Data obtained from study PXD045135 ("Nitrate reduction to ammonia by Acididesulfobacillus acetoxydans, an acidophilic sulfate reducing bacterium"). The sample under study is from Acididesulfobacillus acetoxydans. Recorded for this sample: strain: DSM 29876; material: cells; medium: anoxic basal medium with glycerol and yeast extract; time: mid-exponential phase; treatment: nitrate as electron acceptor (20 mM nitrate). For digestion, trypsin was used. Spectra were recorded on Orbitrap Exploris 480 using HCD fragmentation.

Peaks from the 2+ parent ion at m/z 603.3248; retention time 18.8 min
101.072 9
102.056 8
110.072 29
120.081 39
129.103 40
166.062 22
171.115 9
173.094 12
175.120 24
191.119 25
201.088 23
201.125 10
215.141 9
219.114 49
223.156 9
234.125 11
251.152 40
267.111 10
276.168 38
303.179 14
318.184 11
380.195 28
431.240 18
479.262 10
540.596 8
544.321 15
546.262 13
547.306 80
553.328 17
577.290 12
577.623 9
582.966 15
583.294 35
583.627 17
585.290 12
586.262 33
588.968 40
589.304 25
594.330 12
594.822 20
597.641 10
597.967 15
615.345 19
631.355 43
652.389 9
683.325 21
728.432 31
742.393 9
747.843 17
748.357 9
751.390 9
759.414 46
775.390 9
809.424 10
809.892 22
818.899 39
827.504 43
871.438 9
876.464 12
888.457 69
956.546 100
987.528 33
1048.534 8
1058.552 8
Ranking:
#1 FAVEQSLQAGR, probability 99%
PTMs: none
Elemental formula: C52H84N16O17
Explained intensity: 29%
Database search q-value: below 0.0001
Protein's organism: Acididesulfobacillus acetoxydans
Neutral mass: 1204.635 Da
Identified fragments: {"y1 +R": 175.120, "y3 +AG": 303.179, "y4 +Q": 431.240, "y5 +L": 544.321, "y6 +S": 631.355, "y7 +Q": 759.414, "y8 +E": 888.457, "y9 +V": 987.528, "b2 +FA": 219.114, "b3 +V": 318.184, "y7-NH3": 742.393, "y8-NH3": 871.438, "a2": 191.119, "Imm-Q": 101.072, "Imm-E": 102.056, "Imm-F": 120.081}
Likely also present: IHEVLTEIPR, charge 2, m/z 603.85; its peaks: b2 251.152, b3 380.195, b4 479.262, y5 615.345, y6 728.432, y7 827.504, y8 956.546